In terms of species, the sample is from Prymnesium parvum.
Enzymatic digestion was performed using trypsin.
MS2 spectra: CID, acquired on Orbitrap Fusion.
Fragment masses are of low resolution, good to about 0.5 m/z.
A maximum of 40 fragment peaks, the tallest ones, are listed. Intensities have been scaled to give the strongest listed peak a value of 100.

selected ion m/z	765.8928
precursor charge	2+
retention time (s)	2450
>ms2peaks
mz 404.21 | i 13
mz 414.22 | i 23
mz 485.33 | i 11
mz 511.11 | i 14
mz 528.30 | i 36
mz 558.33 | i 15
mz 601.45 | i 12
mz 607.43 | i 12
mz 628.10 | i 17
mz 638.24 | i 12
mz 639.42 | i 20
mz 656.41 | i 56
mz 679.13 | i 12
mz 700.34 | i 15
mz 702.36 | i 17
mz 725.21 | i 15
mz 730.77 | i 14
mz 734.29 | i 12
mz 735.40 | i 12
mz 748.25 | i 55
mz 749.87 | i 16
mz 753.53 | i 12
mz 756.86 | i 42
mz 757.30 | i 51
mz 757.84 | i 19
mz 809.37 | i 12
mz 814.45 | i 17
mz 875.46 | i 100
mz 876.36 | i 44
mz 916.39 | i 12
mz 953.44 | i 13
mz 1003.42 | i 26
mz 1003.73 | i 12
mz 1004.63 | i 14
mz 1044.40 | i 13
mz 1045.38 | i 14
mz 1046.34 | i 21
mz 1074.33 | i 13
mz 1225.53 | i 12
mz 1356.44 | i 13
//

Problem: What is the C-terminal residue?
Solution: R, arginine.

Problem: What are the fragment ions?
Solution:
y4 404.21
b5 528.30
b6-H2O 638.24
b6-NH3 639.42
b6 656.41
b7 753.53
p-H2O^2 757.30
y9 875.46
y9 iso1 876.36
b9 953.44
y10 1003.42

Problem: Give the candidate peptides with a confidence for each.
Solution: SLQQAQPLSSSSAAR, probability 0.99

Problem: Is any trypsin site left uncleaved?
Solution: Zero missed sites.